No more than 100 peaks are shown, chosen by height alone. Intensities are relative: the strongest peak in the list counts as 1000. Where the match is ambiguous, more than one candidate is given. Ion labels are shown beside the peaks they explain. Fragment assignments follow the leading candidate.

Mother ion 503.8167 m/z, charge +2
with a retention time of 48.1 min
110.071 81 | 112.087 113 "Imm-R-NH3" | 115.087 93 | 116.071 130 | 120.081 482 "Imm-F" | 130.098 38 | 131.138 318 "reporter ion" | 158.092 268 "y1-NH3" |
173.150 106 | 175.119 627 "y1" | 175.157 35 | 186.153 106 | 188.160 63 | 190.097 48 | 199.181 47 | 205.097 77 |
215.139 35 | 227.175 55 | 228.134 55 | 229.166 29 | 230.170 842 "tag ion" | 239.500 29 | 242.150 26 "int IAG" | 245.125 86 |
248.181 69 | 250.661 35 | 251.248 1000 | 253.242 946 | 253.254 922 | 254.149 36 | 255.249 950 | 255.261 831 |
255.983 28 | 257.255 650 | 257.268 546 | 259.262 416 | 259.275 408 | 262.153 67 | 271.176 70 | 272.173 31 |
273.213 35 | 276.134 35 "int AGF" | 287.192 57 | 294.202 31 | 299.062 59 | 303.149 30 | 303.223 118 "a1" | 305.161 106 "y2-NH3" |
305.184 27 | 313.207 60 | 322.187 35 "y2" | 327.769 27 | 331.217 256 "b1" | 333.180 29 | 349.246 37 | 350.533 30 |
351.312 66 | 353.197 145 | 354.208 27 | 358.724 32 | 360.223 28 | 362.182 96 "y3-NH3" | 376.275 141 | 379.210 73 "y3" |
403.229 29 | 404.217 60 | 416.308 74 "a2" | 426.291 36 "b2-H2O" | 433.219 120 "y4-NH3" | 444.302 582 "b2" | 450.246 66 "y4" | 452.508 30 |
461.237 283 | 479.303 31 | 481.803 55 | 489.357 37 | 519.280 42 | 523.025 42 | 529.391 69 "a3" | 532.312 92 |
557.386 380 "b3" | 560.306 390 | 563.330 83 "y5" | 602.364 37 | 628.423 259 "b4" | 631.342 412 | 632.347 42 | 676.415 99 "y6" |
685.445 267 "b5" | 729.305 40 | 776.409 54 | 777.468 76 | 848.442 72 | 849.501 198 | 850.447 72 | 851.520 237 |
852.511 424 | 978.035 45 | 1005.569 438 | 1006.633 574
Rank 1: [TMT6plex]-TIIAGFR [high, 99%]
Calculated monoisotopic mass: 1005.6174 Da; Precursor error: +1.4 ppm; Matched intensity: 30%; Cleavages seen: 6 of 6; Species: Pisum sativum; Cleavage: one end was not made by the enzyme

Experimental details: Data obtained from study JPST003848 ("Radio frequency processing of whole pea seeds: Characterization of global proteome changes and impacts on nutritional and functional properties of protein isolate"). The sample was prepared from Lathyrus oleraceus subsp. oleraceus. The sample: material: seed protein isolate. The digest was prepared with trypsin. Instrument used: Q Exactive.